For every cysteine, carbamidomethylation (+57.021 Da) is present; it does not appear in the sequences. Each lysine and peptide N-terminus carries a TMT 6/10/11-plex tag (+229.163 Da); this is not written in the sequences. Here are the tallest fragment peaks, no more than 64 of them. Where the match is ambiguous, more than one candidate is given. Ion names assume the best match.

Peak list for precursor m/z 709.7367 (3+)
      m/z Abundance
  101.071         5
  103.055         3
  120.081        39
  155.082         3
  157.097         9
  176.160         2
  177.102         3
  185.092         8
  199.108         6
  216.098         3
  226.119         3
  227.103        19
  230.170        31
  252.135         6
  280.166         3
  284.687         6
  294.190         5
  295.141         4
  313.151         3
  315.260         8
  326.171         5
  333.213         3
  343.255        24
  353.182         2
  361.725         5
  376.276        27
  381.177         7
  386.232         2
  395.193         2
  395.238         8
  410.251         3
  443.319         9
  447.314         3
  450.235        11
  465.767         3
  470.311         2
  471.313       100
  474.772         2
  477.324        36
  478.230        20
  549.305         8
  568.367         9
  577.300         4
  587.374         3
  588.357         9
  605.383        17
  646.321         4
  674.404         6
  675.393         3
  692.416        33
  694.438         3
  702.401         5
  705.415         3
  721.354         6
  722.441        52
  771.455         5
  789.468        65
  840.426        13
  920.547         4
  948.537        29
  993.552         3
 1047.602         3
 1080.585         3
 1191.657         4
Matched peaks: y1 (376.276), y2 (477.324), y3 (605.383), y4 (692.416), y5 (789.468), y5 2+ (395.238), y7 (993.552), y8 (1080.585), b1 (343.255), b2 (471.313), b3 (568.367), b5 (722.441), b7 (948.537), b8 (1047.602), b10 (1191.657), y3-H2O (587.374), y3-NH3 (588.357), y3-H2O 2+ (294.190), y4-H2O (674.404), y4-NH3 (675.393), y5-H2O (771.455), y5-H2O 2+ (386.232), b5-NH3 (705.415), a1 (315.260), a2 (443.319), a7 (920.547), internal PG (155.082), internal PS-CO (157.097), internal PS (185.092), internal PE-CO (199.108), internal SQ (216.098), internal QP (226.119), internal PE (227.103), internal PPG (252.135), internal PSQ-H2O (295.141), internal PSQ (313.151), internal PEV (326.171), internal PGPE (381.177), internal PPGPE (478.230), internal PPGPEV (577.300), imm. Q (101.071), imm. F (120.081), tag ion (230.170)
Candidates:
1) LQPPGPEVSGFPSQTK (99%)
Chemical formula: C91[13C]8H157N21[15N]2O28
Calculated monoisotopic mass: 2126.1777 Da
Explained intensity: 87%
Bonds covered: 13 of 15
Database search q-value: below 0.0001
Residues whose order the peaks leave open: P4-G5, P6-E7

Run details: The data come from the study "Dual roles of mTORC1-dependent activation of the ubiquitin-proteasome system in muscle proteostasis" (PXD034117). In terms of species, the sample is from Mus musculus. Sample conditions: material: skeletal muscle. For digestion, trypsin was used. Spectra from Q Exactive HF.